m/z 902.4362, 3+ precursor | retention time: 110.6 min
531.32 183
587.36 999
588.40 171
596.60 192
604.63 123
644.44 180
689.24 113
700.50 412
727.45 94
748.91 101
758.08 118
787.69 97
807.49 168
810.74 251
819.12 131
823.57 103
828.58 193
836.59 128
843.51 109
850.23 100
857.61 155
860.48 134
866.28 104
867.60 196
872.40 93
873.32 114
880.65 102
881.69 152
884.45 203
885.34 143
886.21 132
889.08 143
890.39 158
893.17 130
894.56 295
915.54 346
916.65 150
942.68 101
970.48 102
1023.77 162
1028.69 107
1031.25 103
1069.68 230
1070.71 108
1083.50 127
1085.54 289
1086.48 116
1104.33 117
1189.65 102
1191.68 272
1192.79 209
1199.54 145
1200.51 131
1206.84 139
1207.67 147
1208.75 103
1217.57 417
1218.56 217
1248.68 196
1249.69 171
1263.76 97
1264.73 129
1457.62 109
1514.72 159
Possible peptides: not identified
Measured neutral mass: 2704.287 Da

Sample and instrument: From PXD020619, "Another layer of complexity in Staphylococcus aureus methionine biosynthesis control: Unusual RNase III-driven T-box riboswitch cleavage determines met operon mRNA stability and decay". Derived from Staphylococcus aureus subsp. aureus str. Newman. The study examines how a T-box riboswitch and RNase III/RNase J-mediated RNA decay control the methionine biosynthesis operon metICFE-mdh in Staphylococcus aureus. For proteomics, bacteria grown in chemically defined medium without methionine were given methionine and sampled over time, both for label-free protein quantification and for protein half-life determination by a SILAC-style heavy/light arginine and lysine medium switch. Experimental condition: strain: Newman; material: cells; medium: chemically defined medium without methionine; treatment: methionine addition after methionine deprivation; dose: 10 mM methionine; time: 60 min after methionine addition; method: Orbitrap Elite, label-free. The peptides result from digestion with trypsin. The data were collected using CID fragmentation. Fragment masses are of low resolution, good to about 0.5 m/z.